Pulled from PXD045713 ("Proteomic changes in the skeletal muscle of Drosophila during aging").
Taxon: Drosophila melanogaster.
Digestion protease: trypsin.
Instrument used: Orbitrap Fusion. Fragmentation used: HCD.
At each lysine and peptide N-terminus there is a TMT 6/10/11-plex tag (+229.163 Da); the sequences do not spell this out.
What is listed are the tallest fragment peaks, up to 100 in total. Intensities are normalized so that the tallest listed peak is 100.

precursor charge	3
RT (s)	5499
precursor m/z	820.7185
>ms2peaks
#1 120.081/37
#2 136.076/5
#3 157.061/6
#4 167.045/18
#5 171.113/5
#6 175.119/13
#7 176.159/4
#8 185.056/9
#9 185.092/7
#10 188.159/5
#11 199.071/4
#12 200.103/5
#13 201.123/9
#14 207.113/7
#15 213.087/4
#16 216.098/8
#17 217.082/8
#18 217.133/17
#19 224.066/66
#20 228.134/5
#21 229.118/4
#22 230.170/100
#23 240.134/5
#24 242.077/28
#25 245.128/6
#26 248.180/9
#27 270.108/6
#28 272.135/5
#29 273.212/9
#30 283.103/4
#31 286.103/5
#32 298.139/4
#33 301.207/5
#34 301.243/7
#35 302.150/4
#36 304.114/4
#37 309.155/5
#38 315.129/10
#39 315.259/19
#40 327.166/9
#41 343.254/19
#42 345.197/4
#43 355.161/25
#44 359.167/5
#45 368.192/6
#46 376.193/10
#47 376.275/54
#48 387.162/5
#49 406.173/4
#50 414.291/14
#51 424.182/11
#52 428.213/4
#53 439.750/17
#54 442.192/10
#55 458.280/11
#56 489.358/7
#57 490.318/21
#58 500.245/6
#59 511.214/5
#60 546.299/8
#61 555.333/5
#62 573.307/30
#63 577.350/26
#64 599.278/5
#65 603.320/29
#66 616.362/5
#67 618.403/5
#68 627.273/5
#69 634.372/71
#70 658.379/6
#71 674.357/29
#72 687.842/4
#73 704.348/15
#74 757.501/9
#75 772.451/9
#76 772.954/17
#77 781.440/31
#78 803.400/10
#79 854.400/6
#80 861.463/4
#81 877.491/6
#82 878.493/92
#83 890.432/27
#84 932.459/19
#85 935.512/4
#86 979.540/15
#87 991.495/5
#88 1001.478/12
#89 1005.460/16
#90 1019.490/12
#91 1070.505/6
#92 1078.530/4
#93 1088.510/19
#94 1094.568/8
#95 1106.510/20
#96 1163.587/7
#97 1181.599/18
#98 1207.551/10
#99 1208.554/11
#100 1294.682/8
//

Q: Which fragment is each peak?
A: 175.119 y1 +R | 376.193 y3 +SN | 546.299 y5 +GL | 603.320 y6 +G | 674.357 y7 +A | 803.400 y8 +E | 890.432 y9 +S | 1005.460 y10 +D | 1207.551 y12 +TT | 343.254 b1 +L | 458.280 b2 +D | 573.307 b3 +D | 704.348 b4 +M | 932.459 b6 +DL | 1019.490 b7 +S | 272.135 y2-NH3 | 359.167 y3-NH3 | 1001.478 b7-H2O | 1088.510 b8-H2O | 315.259 a1 | 991.495 a7 | 228.134 internal GGL | 286.103 internal TDS-H2O | 304.114 internal TDS | 315.129 internal EAGG | 120.081 imm F | 230.170 intact tag | 1208.554 y12 isotope

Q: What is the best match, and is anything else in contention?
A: LDDMDLSSFTTDSEAGGLSNR [0.99]

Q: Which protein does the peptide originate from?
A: Protein associated with topo II related - 1, isoform A (Patr-1, Q9VEN9), residues 126 to 146 (other genes whose proteins hold it: 1).

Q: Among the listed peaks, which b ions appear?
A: b1, b2, b3, b4, b6 and b7.